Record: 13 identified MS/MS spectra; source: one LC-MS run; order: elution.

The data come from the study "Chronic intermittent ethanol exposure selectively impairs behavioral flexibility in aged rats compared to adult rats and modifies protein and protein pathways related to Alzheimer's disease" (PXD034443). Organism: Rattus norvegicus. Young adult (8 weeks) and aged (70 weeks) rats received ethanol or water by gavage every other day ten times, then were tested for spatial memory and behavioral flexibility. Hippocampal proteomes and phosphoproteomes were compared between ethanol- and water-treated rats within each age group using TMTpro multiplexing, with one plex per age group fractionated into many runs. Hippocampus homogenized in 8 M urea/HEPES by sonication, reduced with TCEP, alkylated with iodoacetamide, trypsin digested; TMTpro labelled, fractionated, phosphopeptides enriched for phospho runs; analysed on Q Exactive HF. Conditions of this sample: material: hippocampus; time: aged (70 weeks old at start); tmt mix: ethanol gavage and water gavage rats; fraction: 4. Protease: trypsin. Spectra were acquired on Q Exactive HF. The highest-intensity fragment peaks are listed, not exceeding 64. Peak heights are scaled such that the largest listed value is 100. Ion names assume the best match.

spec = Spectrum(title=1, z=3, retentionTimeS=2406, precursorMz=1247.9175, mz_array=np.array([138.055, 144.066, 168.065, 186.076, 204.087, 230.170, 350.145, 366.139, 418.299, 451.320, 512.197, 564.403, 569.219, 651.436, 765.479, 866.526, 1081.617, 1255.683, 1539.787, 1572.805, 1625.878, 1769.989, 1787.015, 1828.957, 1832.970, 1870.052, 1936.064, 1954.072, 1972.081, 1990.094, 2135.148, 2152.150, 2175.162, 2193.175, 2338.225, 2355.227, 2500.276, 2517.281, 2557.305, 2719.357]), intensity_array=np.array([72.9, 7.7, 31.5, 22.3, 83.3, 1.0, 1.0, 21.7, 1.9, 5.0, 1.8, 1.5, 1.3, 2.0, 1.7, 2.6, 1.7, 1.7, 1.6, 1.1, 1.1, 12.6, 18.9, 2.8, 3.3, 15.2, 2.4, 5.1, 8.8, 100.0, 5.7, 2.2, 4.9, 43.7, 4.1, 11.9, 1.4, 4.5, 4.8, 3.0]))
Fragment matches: 138.06 is HexNAc fragment | 144.07 is HexNAc fragment | 168.07 is HexNAc-2H2O | 186.08 is HexNAc-H2O | 204.09 is HexNAc | 366.14 is HexHexNAc | 418.30 is b(1) | 451.32 is y(1) | 564.40 is y(2) | 651.44 is y(3) | 765.48 is y(4) | 866.53 is y(5) | 1081.62 is y(7) | 1255.68 is y(9) | 1787.02 is Y0 | 1990.09 is Y1 | 2193.18 is Y2 | 2355.23 is Y3 | 2517.28 is Y4
Ranking:
  (tmtpro)-LNSSSQTNSLK(tmtpro) plus an N-glycan near 1955 Da; its composition is open (fairly high, 90%)
Precursor neutral mass: 3740.731 Da

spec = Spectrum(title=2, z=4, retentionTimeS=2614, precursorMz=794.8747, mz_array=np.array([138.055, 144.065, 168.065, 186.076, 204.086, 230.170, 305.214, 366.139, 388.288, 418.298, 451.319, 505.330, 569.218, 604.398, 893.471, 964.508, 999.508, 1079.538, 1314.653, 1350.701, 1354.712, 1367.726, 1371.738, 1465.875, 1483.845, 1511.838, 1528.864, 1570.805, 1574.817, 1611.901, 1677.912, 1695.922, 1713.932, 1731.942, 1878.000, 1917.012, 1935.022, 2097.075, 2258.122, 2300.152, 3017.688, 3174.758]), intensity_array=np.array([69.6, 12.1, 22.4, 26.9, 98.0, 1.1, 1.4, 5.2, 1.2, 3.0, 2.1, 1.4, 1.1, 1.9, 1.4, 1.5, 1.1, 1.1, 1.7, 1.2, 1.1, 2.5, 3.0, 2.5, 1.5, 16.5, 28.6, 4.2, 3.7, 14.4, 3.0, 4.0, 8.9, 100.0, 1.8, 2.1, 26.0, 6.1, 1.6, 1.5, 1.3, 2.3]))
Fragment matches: 138.06 is HexNAc fragment | 144.07 is HexNAc fragment | 168.07 is HexNAc-2H2O | 186.08 is HexNAc-H2O | 204.09 is HexNAc | 305.21 is tag ion | 366.14 is HexHexNAc | 418.30 is b(1) | 451.32 is y(1) | 505.33 is b(2) | 604.40 is b(3) | 893.47 is b(5) | 964.51 is b(6) | 1528.86 is Y0 | 1731.94 is Y1 | 1878.00 is Y1+Fuc | 1935.02 is Y2 | 2097.08 is Y3
Ranking:
  (tmtpro)-LSVEC(cam)AN(HexNAc5Hex3Fuc1)K(tmtpro) (fairly high, 90%)
Modifications: a TMTpro tag on the N-terminus, carbamidomethylation on C5, an N-glycan of composition HexNAc5Hex3Fuc1 on N7 and a TMTpro tag on K8; Bond coverage: 6 of 7; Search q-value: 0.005; Precursor neutral mass: 3175.470 Da

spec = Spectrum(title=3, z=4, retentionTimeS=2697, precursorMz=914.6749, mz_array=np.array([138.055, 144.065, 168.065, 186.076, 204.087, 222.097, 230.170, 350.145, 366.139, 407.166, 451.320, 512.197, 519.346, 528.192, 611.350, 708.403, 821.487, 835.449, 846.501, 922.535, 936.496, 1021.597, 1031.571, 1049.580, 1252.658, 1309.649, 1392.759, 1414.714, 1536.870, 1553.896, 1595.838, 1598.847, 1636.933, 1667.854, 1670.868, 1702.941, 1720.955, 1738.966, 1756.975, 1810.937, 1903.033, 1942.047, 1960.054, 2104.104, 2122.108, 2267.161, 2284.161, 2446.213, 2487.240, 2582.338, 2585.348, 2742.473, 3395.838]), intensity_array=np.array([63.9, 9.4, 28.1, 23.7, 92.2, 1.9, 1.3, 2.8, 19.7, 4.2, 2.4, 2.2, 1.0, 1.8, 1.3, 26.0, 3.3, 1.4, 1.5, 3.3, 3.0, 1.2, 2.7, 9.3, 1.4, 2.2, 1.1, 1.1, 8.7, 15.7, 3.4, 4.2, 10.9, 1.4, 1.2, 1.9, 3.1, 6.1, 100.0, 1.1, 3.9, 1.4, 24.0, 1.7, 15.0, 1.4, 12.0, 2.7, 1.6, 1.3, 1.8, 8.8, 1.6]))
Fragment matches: 138.06 is HexNAc fragment | 144.07 is HexNAc fragment | 168.07 is HexNAc-2H2O | 186.08 is HexNAc-H2O | 204.09 is HexNAc | 366.14 is HexHexNAc | 451.32 is y(1) | 512.20 is HexHexNAcFuc | 528.19 is Hex2HexNAc | 611.35 is y(2) | 708.40 is y(3) | 821.49 is y(4) | 846.50 is b(6) | 922.54 is y(5) | 1021.60 is y(6) | 1553.90 is Y0 | 1756.98 is Y1 | 1903.03 is Y1+Fuc | 1960.05 is Y2 | 2122.11 is Y3 | 2284.16 is Y4 | 2446.21 is Y5
Ranking:
  (tmtpro)-GGNVTLPC(cam)K(tmtpro) with an N-glycan of about 2102 Da, composition not settled (fairly high, 90%)
Precursor neutral mass: 3654.670 Da

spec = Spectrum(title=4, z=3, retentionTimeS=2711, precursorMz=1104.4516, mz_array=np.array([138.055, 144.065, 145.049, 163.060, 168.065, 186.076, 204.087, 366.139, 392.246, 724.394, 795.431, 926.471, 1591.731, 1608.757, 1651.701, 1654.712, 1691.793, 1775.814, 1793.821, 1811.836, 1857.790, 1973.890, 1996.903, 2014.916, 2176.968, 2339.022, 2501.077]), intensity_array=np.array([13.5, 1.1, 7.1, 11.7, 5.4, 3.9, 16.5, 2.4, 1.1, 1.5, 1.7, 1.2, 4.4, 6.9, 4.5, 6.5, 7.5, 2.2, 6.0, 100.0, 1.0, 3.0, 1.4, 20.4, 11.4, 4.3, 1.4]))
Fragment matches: 138.06 is HexNAc fragment | 144.07 is HexNAc fragment | 168.07 is HexNAc-2H2O | 186.08 is HexNAc-H2O | 204.09 is HexNAc | 366.14 is HexHexNAc | 392.25 is b(1) | 724.39 is b(4) | 795.43 is b(5) | 926.47 is b(6) | 1608.76 is Y0 | 1811.84 is Y1 | 2014.92 is Y2 | 2176.97 is Y3 | 2339.02 is Y4 | 2501.08 is Y5
Ranking:
  (tmtpro)-SFANAMYN(HexNAc2Hex8)AC(cam)R (fairly high, 90%)
Modifications: a TMTpro tag on the N-terminus, an N-glycan of composition HexNAc2Hex8 on N8 and carbamidomethylation on C10; Bond coverage: 4 of 10; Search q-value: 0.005; Precursor neutral mass: 3310.333 Da

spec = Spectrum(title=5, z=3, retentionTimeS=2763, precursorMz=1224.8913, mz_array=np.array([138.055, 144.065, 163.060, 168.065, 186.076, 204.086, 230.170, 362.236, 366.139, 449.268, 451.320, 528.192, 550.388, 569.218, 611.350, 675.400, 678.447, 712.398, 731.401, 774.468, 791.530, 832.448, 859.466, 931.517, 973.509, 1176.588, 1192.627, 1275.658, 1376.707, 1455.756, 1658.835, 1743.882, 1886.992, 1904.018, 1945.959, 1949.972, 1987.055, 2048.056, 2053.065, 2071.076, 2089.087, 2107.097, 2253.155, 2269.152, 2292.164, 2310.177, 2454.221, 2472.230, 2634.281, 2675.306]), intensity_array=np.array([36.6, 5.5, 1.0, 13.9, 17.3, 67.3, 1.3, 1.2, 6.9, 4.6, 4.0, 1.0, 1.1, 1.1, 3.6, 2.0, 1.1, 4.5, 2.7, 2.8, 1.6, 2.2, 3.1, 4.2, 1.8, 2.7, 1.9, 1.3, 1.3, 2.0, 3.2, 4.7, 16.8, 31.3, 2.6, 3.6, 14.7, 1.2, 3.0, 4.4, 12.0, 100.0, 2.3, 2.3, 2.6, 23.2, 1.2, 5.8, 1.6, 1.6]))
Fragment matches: 138.06 is HexNAc fragment | 144.07 is HexNAc fragment | 168.07 is HexNAc-2H2O | 186.08 is HexNAc-H2O | 204.09 is HexNAc | 362.24 is b(1) | 366.14 is HexHexNAc | 449.27 is b(2) | 451.32 is y(1) | 528.19 is Hex2HexNAc | 611.35 is y(2) | 712.40 is y(3) | 731.40 is b(5) | 832.45 is b(6) | 859.47 is y(4) | 931.52 is b(7) | 973.51 is y(5) | 1192.63 is b(9) | 1275.66 is b(10)-H2O | 1455.76 is y(10) | 1904.02 is Y0 | 2107.10 is Y1 | 2253.16 is Y1+Fuc | 2310.18 is Y2 | 2472.23 is Y3 | 2634.28 is Y4
Ranking:
  (tmtpro)-GSPGQTVN(HexNAc4Hex5Fuc1)FTC(cam)K(tmtpro) (fairly high, 90%)
Modifications: a TMTpro tag on the N-terminus, an N-glycan of composition HexNAc4Hex5Fuc1 on N8, carbamidomethylation on C11 and a TMTpro tag on K12; Bond coverage: 9 of 11; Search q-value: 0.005; Precursor neutral mass: 3671.652 Da

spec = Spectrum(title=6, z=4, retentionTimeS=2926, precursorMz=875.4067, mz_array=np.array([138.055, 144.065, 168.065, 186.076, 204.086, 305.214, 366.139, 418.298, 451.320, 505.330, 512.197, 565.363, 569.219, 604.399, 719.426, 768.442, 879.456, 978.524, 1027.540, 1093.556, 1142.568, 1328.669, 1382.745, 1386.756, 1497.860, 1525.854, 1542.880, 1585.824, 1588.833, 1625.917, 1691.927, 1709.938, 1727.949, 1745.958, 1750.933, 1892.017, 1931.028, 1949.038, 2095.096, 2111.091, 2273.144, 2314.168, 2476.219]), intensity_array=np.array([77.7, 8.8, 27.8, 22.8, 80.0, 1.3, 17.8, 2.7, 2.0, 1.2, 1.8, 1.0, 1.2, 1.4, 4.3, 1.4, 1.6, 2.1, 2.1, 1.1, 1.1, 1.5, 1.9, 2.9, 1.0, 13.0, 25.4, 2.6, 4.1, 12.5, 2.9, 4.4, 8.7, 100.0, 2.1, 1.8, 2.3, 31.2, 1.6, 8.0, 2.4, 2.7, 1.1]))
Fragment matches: 138.06 is HexNAc fragment | 144.07 is HexNAc fragment | 168.07 is HexNAc-2H2O | 186.08 is HexNAc-H2O | 204.09 is HexNAc | 305.21 is tag ion | 366.14 is HexHexNAc | 418.30 is b(1) | 451.32 is y(1) | 505.33 is b(2) | 512.20 is HexHexNAcFuc | 565.36 is y(2) | 604.40 is b(3) | 719.43 is b(4) | 879.46 is b(5) | 978.52 is b(6) | 1542.88 is Y0 | 1745.96 is Y1 | 1892.02 is Y1+Fuc | 1949.04 is Y2 | 2095.10 is Y2+Fuc | 2111.09 is Y3 | 2273.14 is Y4
Ranking:
  (tmtpro)-LSVDC(cam)VNK(tmtpro), glycosylated (about 1956 Da of glycan, composition uncertain) (fairly high, 90%)
Precursor neutral mass: 3497.598 Da

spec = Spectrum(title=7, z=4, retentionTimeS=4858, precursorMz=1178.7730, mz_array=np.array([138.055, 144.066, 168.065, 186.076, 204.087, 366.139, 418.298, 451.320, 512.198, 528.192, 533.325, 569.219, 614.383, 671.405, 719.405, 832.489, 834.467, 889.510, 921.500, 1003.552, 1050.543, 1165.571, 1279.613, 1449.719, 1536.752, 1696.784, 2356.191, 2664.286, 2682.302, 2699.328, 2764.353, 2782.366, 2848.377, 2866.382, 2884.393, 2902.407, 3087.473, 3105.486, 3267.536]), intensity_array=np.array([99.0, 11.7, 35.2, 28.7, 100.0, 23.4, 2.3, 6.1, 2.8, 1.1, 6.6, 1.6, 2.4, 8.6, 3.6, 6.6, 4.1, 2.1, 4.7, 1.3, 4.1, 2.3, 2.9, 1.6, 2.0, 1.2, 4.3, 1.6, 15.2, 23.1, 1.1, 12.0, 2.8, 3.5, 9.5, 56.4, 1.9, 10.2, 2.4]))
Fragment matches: 138.06 is HexNAc fragment | 144.07 is HexNAc fragment | 168.07 is HexNAc-2H2O | 186.08 is HexNAc-H2O | 204.09 is HexNAc | 366.14 is HexHexNAc | 418.30 is b(1) | 451.32 is y(1) | 512.20 is HexHexNAcFuc | 528.19 is Hex2HexNAc | 533.33 is b(2) | 614.38 is y(2) | 671.41 is y(3) | 719.41 is b(3) | 832.49 is b(4) | 834.47 is y(4) | 889.51 is b(5) | 921.50 is y(5) | 1003.55 is b(6) | 1050.54 is y(6) | 1165.57 is y(7) | 1279.61 is y(8) | 1449.72 is y(10) | 1536.75 is y(11) | 1696.78 is y(12) | 2699.33 is Y0 | 2902.41 is Y1 | 3105.49 is Y2 | 3267.54 is Y3
Ranking:
  (tmtpro)-LDWLGN(HexNAc6Hex4Fuc1)C(cam)SGLNDESYGYK(tmtpro) (fairly high, 90%)
Modifications: a TMTpro tag on the N-terminus, an N-glycan of composition HexNAc6Hex4Fuc1 on N6, carbamidomethylation on C7 and a TMTpro tag on K18; Bond coverage: 16 of 17; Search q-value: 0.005; Precursor neutral mass: 4711.063 Da

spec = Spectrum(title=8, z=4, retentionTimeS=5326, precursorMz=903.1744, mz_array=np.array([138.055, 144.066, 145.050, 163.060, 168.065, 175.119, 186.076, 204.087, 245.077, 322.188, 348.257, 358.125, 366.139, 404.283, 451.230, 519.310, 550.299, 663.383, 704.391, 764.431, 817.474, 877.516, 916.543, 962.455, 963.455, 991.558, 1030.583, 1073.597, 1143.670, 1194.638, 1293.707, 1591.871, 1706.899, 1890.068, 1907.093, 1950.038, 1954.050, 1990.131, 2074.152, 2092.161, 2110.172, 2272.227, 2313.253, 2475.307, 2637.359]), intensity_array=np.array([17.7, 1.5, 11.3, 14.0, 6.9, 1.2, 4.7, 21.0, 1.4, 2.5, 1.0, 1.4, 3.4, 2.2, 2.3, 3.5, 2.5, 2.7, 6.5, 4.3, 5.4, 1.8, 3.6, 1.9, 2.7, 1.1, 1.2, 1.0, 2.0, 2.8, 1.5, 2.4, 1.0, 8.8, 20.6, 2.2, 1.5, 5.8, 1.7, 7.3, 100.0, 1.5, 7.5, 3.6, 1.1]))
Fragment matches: 138.06 is HexNAc fragment | 144.07 is HexNAc fragment | 168.07 is HexNAc-2H2O | 175.12 is y(1) | 186.08 is HexNAc-H2O | 204.09 is HexNAc | 322.19 is y(2) | 366.14 is HexHexNAc | 404.28 is b(1) | 451.23 is y(3) | 519.31 is b(2) | 550.30 is y(4) | 663.38 is y(5) | 704.39 is b(4) | 764.43 is y(6) | 817.47 is b(5) | 877.52 is y(7) | 916.54 is b(6) | 991.56 is y(8) | 1030.58 is b(7) | 1073.60 is y(9)-NH3 | 1143.67 is b(8) | 1907.09 is Y0 | 2110.17 is Y1 | 2313.25 is Y2 | 2475.31 is Y3 | 2637.36 is Y4
Ranking:
  (tmtpro)-VDGQLVN(HexNAc2Hex8)LTLVEFR (fairly high, 90%)
Modifications: a TMTpro tag on the N-terminus and an N-glycan of composition HexNAc2Hex8 on N7; Bond coverage: 12 of 13; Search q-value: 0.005; Precursor neutral mass: 3608.668 Da

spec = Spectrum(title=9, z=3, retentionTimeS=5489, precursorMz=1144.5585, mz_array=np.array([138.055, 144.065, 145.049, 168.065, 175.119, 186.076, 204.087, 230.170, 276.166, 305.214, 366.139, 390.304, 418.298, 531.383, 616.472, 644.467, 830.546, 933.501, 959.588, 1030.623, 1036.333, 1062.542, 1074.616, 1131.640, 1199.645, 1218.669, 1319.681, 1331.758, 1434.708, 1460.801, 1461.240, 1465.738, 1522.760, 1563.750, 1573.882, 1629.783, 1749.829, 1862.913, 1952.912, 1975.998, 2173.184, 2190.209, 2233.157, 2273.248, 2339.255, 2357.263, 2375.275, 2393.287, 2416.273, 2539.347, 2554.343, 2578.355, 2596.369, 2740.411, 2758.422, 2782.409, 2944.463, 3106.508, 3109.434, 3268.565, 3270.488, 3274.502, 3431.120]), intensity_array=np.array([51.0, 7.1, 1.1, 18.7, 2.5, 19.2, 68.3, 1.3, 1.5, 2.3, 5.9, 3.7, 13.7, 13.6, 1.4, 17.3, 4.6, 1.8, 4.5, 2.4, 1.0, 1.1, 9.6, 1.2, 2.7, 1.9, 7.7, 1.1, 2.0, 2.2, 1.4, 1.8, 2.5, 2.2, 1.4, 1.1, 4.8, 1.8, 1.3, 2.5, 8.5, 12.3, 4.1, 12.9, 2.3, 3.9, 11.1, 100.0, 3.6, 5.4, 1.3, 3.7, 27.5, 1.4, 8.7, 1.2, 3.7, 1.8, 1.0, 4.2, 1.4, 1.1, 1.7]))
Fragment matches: 138.06 is HexNAc fragment | 144.07 is HexNAc fragment | 168.07 is HexNAc-2H2O | 175.12 is y(1) | 186.08 is HexNAc-H2O | 204.09 is HexNAc | 276.17 is y(2) | 305.21 is tag ion | 366.14 is HexHexNAc | 390.30 is a(1) | 418.30 is b(1) | 531.38 is b(2) | 616.47 is a(3) | 644.47 is b(3) | 830.55 is b(4) | 959.59 is b(5) | 1074.62 is b(6) | 1131.64 is b(7) | 1218.67 is b(8) | 1331.76 is b(9) | 1460.80 is b(10) | 1573.88 is b(11) | 2190.21 is Y0 | 2393.29 is Y1 | 2539.35 is Y1+Fuc | 2596.37 is Y2 | 2758.42 is Y3
Ranking:
  (tmtpro)-ILIWEDGSLEINN(HexNAc3Hex3Fuc1)ITR (fairly high, 90%)
Modifications: a TMTpro tag on the N-terminus and an N-glycan of composition HexNAc3Hex3Fuc1 on N13; Bond coverage: 13 of 15; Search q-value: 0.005; Precursor neutral mass: 3430.654 Da

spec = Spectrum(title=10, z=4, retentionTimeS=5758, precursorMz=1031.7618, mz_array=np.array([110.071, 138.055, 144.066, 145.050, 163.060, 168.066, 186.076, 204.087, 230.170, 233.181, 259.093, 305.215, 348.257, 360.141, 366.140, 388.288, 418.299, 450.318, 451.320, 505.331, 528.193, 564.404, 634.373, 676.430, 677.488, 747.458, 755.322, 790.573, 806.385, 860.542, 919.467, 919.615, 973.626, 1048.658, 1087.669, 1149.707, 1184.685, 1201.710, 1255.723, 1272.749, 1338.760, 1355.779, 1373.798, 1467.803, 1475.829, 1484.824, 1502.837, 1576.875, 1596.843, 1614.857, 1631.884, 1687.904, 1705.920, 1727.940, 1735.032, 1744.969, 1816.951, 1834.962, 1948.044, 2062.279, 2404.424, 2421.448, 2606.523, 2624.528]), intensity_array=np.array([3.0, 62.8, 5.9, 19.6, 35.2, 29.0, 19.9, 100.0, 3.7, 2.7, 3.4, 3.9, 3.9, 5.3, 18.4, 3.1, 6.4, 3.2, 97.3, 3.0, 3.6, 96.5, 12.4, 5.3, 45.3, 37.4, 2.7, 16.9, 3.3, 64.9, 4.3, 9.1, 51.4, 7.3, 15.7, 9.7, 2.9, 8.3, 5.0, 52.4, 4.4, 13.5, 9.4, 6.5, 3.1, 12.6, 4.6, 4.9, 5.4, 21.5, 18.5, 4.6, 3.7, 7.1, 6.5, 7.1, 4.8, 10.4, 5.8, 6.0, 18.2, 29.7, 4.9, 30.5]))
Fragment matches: 138.06 is HexNAc fragment | 144.07 is HexNAc fragment | 168.07 is HexNAc-2H2O | 186.08 is HexNAc-H2O | 204.09 is HexNAc | 259.09 is internal EE | 305.22 is tag ion | 360.14 is internal TEE | 366.14 is HexHexNAc | 418.30 is b(1) | 451.32 is y(1) | 505.33 is b(2) | 528.19 is Hex2HexNAc | 564.40 is y(2) | 634.37 is b(3) | 677.49 is y(3) | 747.46 is b(4) | 790.57 is y(4) | 860.54 is b(5) | 919.62 is y(5) | 973.63 is b(6) | 1048.66 is y(6) | 1087.67 is b(7) | 1149.71 is y(7) | 1184.69 is b(8)-NH3 | 1201.71 is b(8) | 1255.72 is b(9)-NH3 | 1272.75 is b(9) | 1355.78 is b(10)-H2O | 1373.80 is b(10) | 1484.82 is b(11)-H2O | 1502.84 is b(11) | 1614.86 is b(12)-NH3 | 1631.88 is b(12) | 1727.94 is b(13)-NH3 | 1744.97 is b(13) | 2421.45 is Y0 | 2624.53 is Y1
Ranking:
  (tmtpro)-LSELIINN(HexNAc2Hex8)ATEELLIK(tmtpro) (fairly high, 90%)
Modifications: a TMTpro tag on the N-terminus, an N-glycan of composition HexNAc2Hex8 on N8 and a TMTpro tag on K16; Bond coverage: 15 of 15; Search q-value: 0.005; Precursor neutral mass: 4123.018 Da

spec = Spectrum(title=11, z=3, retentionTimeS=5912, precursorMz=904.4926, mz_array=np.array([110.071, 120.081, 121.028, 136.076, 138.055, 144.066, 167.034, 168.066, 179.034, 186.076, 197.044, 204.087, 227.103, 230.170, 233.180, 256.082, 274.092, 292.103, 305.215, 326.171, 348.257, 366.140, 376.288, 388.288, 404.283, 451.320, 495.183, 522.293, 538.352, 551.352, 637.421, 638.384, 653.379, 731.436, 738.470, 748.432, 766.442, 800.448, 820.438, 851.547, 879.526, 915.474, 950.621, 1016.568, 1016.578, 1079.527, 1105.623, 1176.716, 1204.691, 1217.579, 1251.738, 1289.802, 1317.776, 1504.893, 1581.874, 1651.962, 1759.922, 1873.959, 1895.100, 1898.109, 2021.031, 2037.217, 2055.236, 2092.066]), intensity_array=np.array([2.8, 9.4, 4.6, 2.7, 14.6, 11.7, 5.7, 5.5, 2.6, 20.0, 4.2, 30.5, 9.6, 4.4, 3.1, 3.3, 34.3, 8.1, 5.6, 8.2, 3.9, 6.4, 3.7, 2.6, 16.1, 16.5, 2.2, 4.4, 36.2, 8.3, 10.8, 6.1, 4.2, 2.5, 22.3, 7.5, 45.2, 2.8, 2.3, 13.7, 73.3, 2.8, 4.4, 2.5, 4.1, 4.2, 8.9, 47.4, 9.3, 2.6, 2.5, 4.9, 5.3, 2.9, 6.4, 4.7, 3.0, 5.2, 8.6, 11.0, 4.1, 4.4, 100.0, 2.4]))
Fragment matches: 120.08 is imm(F) | 138.06 is HexNAc fragment | 144.07 is HexNAc fragment | 168.07 is HexNAc-2H2O | 186.08 is HexNAc-H2O | 204.09 is HexNAc | 227.10 is internal PE | 274.09 is NeuAc-H2O | 292.10 is NeuAc | 305.22 is tag ion | 326.17 is internal PEV | 366.14 is HexHexNAc | 376.29 is a(1) | 404.28 is b(1) | 451.32 is y(1) | 538.35 is y(2) | 551.35 is b(2) | 637.42 is y(3) | 638.38 is b(3) | 738.47 is y(4) | 748.43 is b(4)-H2O | 766.44 is b(4) | 851.55 is y(5) | 879.53 is b(5) | 950.62 is y(6) | 1105.62 is b(7) | 1176.72 is y(8) | 1204.69 is b(8) | 1289.80 is y(9) | 1317.78 is b(9) | 1504.89 is y(11) | 1651.96 is y(12) | 2055.24 is Y0
Ranking:
  (tmtpro)-VFSQIPEVITVSK(tmtpro) + O-linked sugar of composition HexNAc1Hex1NeuAc1 (+656.228 Da) (site open) (fairly high, 90%)
Precursor neutral mass: 2710.456 Da

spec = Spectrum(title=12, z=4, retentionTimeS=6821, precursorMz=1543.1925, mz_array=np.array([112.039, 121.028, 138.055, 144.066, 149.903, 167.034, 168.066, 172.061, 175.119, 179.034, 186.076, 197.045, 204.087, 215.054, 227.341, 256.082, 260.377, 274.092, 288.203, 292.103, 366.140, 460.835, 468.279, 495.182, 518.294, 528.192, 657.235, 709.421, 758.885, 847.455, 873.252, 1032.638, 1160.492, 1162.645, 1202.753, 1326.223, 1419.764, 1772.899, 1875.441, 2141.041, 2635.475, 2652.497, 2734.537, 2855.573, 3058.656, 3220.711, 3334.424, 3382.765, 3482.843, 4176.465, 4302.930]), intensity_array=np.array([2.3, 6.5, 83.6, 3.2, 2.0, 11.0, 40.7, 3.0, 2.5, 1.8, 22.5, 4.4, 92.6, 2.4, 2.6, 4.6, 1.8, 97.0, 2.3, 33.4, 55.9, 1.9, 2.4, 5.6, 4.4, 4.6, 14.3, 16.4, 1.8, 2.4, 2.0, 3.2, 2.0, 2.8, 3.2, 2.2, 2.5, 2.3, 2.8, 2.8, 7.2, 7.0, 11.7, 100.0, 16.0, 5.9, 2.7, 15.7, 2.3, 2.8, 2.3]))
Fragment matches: 138.06 is HexNAc fragment | 144.07 is HexNAc fragment | 168.07 is HexNAc-2H2O | 175.12 is y(1) | 186.08 is HexNAc-H2O | 204.09 is HexNAc | 274.09 is NeuAc-H2O | 288.20 is y(2) | 292.10 is NeuAc | 366.14 is HexHexNAc | 468.28 is b(1) | 518.29 is y(4) | 528.19 is Hex2HexNAc | 657.24 is HexHexNAcNeuAc | 709.42 is b(3) | 847.46 is y(7) | 1032.64 is b(6) | 1202.75 is b(8) | 1772.90 is Y5^2 | 2652.50 is Y0 | 2855.57 is Y1 | 3058.66 is Y2 | 3220.71 is Y3 | 3382.77 is Y4
Ranking:
  (tmtpro)-YLQPLLAVQFTN(HexNAc6Hex7NeuAc4)LTLDTEIR (fairly high, 90%)
Modifications: a TMTpro tag on the N-terminus and an N-glycan of composition HexNAc6Hex7NeuAc4 on N12; Bond coverage: 8 of 19; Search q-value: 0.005; Precursor neutral mass: 6168.741 Da

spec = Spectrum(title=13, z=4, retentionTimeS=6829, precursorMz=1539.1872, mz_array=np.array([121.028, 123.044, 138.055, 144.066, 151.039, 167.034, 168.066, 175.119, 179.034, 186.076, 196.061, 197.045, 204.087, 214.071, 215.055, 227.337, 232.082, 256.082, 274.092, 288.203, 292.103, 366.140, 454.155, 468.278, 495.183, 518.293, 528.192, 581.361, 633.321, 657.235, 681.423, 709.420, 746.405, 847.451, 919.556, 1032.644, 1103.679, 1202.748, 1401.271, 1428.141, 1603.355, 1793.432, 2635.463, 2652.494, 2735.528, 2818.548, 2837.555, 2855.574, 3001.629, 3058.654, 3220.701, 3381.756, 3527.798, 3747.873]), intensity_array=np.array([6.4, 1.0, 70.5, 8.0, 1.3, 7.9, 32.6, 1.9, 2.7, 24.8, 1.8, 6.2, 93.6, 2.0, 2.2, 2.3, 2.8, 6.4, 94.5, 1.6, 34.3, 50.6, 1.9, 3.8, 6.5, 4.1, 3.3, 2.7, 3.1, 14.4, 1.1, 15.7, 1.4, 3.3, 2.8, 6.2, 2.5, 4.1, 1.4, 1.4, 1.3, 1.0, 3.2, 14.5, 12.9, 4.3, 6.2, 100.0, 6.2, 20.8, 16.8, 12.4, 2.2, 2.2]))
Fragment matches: 138.06 is HexNAc fragment | 144.07 is HexNAc fragment | 168.07 is HexNAc-2H2O | 175.12 is y(1) | 186.08 is HexNAc-H2O | 204.09 is HexNAc | 274.09 is NeuAc-H2O | 288.20 is y(2) | 292.10 is NeuAc | 366.14 is HexHexNAc | 468.28 is b(1) | 518.29 is y(4) | 528.19 is Hex2HexNAc | 581.36 is b(2) | 633.32 is y(5) | 657.24 is HexHexNAcNeuAc | 681.42 is a(3) | 709.42 is b(3) | 746.41 is y(6) | 847.45 is y(7) | 919.56 is b(5) | 1032.64 is b(6) | 1103.68 is b(7) | 1202.75 is b(8) | 2652.49 is Y0 | 2855.57 is Y1 | 3001.63 is Y1+Fuc | 3058.65 is Y2 | 3220.70 is Y3
Ranking:
  (tmtpro)-YLQPLLAVQFTN(HexNAc6Hex6Fuc1NeuAc4)LTLDTEIR (fairly high, 90%)
Modifications: a TMTpro tag on the N-terminus and an N-glycan of composition HexNAc6Hex6Fuc1NeuAc4 on N12; Bond coverage: 13 of 19; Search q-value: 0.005; Precursor neutral mass: 6152.720 Da